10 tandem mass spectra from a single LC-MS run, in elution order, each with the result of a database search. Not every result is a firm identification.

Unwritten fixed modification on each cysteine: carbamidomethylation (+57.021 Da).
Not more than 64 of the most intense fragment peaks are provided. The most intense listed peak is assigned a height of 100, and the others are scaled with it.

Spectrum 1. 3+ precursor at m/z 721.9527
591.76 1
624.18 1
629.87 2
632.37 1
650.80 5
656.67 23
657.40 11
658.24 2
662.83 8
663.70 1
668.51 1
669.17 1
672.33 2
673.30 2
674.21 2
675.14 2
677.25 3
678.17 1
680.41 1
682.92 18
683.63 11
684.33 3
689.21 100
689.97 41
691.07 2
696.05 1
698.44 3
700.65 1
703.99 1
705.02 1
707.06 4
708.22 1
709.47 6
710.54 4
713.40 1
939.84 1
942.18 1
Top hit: THS[Phospho]REQSSQESGEET[Phospho]RR
Match probability: 20%
Could also be: THS[Phospho]REQSSQES[Phospho]GEETRR (confidence 15%); THS[Phospho]REQSS[Phospho]QESGEETRR (confidence 10%); T[Phospho]HSREQSSQESGEET[Phospho]RR (confidence 10%)
The fragments leave the site open.
Neutral mass: 2162.836 Da
Interpreted peaks under the best match:
- 689.21: parent-H3PO4+++
- 672.33: y5-H3PO4+

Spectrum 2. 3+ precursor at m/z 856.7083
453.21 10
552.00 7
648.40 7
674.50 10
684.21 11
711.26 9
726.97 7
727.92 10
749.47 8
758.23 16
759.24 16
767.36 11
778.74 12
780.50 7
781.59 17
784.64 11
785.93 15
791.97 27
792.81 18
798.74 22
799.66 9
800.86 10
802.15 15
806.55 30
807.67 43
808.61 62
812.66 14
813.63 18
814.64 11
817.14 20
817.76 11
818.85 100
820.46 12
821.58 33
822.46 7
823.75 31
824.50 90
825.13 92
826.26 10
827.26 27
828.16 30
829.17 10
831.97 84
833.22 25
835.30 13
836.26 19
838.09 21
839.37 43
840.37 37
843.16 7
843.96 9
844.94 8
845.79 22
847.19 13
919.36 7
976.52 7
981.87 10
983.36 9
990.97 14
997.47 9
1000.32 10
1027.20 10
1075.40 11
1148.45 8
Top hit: no confident match
Neutral mass: 2567.103 Da

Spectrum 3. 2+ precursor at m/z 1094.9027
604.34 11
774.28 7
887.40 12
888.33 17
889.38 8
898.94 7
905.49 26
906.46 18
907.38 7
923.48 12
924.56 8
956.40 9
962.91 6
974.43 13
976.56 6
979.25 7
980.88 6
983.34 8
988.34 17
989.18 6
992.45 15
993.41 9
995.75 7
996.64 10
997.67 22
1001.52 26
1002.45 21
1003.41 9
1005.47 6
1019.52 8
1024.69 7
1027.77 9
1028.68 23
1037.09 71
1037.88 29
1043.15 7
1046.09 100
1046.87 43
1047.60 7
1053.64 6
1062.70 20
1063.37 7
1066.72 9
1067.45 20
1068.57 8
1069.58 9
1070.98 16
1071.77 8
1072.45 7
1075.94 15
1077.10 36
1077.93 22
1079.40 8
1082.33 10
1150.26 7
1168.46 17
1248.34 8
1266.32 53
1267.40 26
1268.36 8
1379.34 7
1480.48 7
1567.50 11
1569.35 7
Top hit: DYNASASTIS[Phospho]PPSS[Phospho]MEEDK
Match probability: 50%
Could also be: DYNASASTIS[Phospho]PPS[Phospho]SMEEDK (confidence 35%); DYNASASTISPPS[Phospho]S[Phospho]MEEDK (confidence 10%)
The fragments leave the site open.
Protein: Microtubule-associated protein 1B (Map1b, P14873); Position in protein: 1195-1213; Neutral mass: 2187.791 Da
Interpreted peaks under the best match:
- 1046.09: parent-H3PO4++
- 1266.32: y10+
- 905.49: y7+ or b9-H2O+
- 1267.40: y10+ isotope
- 1001.52: y9-H3PO4+
- 888.33: y7-NH3+
- 1168.46: y10-H3PO4+
- 992.45: b10-H3PO4+
- 887.40: y7-H2O+
- 923.48: b9+
- 604.34: b6-H2O+
- 1567.50: y13+
- 993.41: b10-H3PO4+ isotope
- 889.38: y7-NH3+ isotope
- 924.56: b9+ isotope
- 1248.34: y10-H2O+
- 1072.45: b10-H2O+
- 1480.48: y12+
- 898.94: y16++

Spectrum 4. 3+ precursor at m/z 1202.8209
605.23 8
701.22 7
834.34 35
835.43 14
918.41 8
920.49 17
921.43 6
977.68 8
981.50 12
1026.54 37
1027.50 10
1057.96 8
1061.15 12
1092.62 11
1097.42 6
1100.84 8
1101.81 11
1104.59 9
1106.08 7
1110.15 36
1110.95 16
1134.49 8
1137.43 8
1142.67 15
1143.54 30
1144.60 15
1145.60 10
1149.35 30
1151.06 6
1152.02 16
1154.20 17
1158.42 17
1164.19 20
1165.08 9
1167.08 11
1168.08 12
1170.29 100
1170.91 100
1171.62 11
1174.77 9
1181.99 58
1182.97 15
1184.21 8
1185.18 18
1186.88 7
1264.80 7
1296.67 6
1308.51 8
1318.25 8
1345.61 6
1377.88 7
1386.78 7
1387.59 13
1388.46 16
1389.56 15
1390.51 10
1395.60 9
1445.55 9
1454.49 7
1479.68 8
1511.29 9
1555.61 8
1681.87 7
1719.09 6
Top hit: GPSSQEDESGGLEDS[Phospho]PDRGACSTPEM[Oxidation]PQFESVK
Match probability: 99%
Modifications: phosphorylation on S15 and oxidation on M26; Bonds covered: 9 of 32; Protein: Band 4.1-like protein 1 (Epb41l1, Q9Z2H5); Position in protein: 663-695; Neutral mass: 3605.441 Da
Interpreted peaks:
- 1170.29: parent-H3PO4+++
- 1026.54: y18++ or b20++
- 1110.15: y19++
- 834.34: y7+
- 920.49: y16++
- 1158.42: y20-H2O++
- 1388.46: b14+
- 1389.56: b14+ isotope
- 981.50: y8+
- 1061.15: y19-H3PO4++ or y29-H3PO4+++
- 1511.29: y27++
- 1395.60: y12+
- 1308.51: y11+
- 977.68: b20-H3PO4++ or y17++
- 1386.78: b27-H3PO4++
- 701.22: b7+
- 1681.87: b32-H3PO4++
- 1264.80: b25-H3PO4++
- 1296.67: y24-H3PO4++
- 1097.42: b21-H2O++
- 1345.61: y24++

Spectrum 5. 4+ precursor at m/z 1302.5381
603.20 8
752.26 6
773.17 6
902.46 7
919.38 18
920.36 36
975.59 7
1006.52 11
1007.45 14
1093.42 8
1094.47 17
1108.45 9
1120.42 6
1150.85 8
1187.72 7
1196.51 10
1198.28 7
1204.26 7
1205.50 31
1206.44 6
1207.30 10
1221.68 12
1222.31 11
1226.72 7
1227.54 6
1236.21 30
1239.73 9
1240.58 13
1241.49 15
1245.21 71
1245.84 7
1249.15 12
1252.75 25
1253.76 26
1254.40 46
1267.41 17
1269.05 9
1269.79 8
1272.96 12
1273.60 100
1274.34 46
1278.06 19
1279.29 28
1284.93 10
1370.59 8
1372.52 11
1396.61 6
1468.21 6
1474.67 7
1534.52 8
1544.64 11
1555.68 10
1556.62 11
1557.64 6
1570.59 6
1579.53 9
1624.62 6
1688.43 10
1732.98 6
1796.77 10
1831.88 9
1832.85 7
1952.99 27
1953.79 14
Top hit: none found
Neutral mass: 5206.123 Da

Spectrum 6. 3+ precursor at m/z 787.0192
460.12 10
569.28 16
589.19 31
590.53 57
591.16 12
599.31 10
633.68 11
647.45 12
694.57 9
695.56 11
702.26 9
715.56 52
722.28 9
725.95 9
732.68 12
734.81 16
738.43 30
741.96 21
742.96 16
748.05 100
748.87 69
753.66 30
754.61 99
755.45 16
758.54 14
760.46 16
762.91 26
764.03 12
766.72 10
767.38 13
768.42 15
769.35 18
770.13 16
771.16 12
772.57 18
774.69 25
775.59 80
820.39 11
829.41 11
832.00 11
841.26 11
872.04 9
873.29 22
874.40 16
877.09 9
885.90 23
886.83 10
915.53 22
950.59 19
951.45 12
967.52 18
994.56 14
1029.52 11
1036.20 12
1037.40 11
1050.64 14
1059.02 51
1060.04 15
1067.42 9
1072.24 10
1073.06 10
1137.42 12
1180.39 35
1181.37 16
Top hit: SDVS[Phospho]DISTHTVTYGNIEGNAAK
Match probability: 50%
Could also be: S[Phospho]DVSDISTHTVTYGNIEGNAAK (confidence 15%); SDVSDIS[Phospho]THTVTYGNIEGNAAK (confidence 15%)
The fragments leave the site open.
Neutral mass: 2358.036 Da
Interpreted peaks under the best match:
- 754.61: parent-H3PO4+++
- 589.19: y6+
- 885.90: b16++
- 873.29: y9+
- 950.59: b17++
- 772.57: b14++
- 569.28: y11++
- 1137.42: y11+
- 1036.20: b19++
- 832.00: y16++
- 1029.52: y19++
- 829.41: b15++
- 460.12: y5+
- 599.31: b6-H3PO4+
- 702.26: y7+

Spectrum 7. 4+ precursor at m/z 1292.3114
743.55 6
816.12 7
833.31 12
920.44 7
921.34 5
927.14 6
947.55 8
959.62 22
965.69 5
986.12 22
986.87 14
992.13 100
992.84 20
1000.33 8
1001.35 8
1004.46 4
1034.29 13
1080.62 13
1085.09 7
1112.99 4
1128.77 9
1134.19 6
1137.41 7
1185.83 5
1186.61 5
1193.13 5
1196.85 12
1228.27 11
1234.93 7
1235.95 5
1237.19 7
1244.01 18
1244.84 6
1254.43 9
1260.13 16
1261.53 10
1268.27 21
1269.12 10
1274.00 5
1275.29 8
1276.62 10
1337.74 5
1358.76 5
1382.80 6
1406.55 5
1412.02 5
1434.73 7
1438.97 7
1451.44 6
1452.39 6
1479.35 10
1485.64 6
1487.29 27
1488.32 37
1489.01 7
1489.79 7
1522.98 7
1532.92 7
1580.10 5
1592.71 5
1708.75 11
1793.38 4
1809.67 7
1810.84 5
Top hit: no peptide assigned
Neutral mass: 5165.216 Da

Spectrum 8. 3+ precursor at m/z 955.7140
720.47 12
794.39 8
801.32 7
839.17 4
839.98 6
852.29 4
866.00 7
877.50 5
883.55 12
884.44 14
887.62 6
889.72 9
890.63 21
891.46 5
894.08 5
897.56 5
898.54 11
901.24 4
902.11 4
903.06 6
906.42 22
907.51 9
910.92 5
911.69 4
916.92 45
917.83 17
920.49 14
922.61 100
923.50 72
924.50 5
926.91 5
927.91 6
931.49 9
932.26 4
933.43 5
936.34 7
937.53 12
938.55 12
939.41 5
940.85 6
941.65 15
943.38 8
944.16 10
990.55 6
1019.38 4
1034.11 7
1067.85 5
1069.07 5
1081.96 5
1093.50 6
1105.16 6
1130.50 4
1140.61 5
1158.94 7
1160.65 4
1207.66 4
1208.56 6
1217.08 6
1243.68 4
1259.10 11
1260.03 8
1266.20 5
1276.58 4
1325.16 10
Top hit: no reliable match
Neutral mass: 2864.120 Da

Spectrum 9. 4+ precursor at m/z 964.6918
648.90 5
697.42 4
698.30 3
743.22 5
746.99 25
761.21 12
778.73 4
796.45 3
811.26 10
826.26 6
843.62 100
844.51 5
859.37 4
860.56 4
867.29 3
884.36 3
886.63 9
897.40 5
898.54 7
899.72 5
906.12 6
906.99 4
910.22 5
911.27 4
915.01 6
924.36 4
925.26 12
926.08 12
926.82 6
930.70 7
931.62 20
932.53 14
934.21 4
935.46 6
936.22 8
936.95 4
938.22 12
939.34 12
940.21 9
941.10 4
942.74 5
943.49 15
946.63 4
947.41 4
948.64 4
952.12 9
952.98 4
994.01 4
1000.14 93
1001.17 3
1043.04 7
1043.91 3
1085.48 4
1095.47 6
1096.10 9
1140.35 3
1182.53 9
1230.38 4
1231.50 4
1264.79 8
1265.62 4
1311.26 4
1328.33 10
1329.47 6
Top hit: AS[Phospho]FGEGTEPDQEPPPPYQEQVPVPIYHPTPSQTR
Match probability: 65%
Could also be: ASFGEGT[Phospho]EPDQEPPPPYQEQVPVPIYHPTPSQTR (confidence 20%)
The fragments leave the site open.
Protein: RING finger protein 11 (Rnf11, Q9QYK7); Position in protein: 24-57; Neutral mass: 3854.738 Da
Interpreted peaks under the best match:
- 843.62: y22+++
- 1000.14: y26+++
- 746.99: y13++
- 931.62: b17-H2O++
- 938.22: b9-H2O+
- 761.21: b8-H3PO4+
- 925.26: y16++
- 811.26: y21+++
- 1328.33: b12+
- 886.63: y23+++
- 1264.79: y22++
- 859.37: b8+

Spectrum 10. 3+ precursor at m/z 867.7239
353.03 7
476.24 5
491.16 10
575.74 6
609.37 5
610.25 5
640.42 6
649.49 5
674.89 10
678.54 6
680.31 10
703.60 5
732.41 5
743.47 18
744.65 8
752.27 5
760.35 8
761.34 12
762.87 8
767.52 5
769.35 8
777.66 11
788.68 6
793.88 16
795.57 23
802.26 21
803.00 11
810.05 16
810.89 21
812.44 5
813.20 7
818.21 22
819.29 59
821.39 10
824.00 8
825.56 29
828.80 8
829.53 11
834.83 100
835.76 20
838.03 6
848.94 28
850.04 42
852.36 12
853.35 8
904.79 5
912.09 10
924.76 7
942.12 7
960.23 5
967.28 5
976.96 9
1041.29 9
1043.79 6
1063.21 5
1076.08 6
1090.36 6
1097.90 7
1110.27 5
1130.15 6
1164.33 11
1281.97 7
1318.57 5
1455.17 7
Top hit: none found
Neutral mass: 2600.150 Da

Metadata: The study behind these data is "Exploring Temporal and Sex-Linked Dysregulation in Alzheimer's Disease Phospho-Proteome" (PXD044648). The sample is from Mus musculus. Global hippocampal phosphoproteome profiling of the 5XFAD familial Alzheimer's disease mouse model versus wild-type mice across three ages (three, six and nine months) with equal numbers of males and females. These runs belong to the nine-month time point. Sample details: material: hippocampus; time: 9 months of age; extract: TiO2-enriched phosphopeptides. Protease for the digest: trypsin. Run on LTQ Orbitrap Elite, fragmented with CID. Expect fragment mass errors of up to 0.5 m/z.